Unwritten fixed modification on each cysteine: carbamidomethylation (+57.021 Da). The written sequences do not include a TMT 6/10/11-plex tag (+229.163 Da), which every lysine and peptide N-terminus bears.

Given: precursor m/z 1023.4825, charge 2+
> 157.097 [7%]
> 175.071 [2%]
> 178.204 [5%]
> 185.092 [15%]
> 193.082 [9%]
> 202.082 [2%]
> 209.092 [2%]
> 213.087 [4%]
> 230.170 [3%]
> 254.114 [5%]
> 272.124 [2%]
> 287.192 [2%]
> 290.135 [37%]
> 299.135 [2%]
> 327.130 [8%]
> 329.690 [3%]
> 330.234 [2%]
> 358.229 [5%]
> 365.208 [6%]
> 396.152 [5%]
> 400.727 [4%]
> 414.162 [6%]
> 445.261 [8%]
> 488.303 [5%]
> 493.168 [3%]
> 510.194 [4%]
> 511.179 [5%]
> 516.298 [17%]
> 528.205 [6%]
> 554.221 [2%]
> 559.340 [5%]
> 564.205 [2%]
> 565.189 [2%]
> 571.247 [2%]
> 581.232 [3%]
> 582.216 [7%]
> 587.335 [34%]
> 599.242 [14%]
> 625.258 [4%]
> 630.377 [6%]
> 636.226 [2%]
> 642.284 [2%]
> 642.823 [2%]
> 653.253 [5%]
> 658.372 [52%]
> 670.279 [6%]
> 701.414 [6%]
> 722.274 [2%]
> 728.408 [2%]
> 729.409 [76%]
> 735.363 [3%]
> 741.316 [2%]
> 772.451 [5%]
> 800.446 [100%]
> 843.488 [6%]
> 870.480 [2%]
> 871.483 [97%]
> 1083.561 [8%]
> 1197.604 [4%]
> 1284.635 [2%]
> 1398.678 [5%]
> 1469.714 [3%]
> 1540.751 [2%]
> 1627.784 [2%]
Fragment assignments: 157.097 is int(PS-CO), 175.071 is y2-H2O, 185.092 is int(PS), 193.082 is y2, 202.082 is int(NS), 213.087 is int(PD), 230.170 is cleaved tag, 272.124 is y3-H2O, 287.192 is b1, 290.135 is y3, 327.130 is int(PDN), 330.234 is a2, 358.229 is b2, 414.162 is int(PDNS), 445.261 is b3, 488.303 is a4, 516.298 is b4, 528.205 is int(PDNSN), 559.340 is a5, 587.335 is b5, 599.242 is int(PDNSNA), 630.377 is a6, 658.372 is b6, 701.414 is a7, 729.409 is b7, 772.451 is a8, 800.446 is b8, 843.488 is a9, 871.483 is b9, 1083.561 is b11, 1197.604 is b12, 1284.635 is b13, 1398.678 is b14, 1469.714 is b15, 1540.751 is b16, 1627.784 is b17
Proposed sequence: GASAAAAAAPDNSNAASEPSS
ID confidence: 99%
Could also be: none in contention
Modified residues: only the fixed ones
Calculated mass: 2044.9500 Da
Precursor mass error: +0.2 ppm
Explained intensity: 86%
Bonds covered: 18 of 20
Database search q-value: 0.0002
Organism: Mus musculus

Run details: Sample: Mus musculus. Recorded for this sample: run type: fraction series; material: liver; genotype: Hlcs floxed; time: 24 h fasted; tmt mix: eGFP-injected control and iCre-injected Hlcs liver knockout; fraction: 1. Protein cleavage by trypsin. Peptides were fragmented with HCD and the spectra were recorded on Orbitrap Fusion Lumos.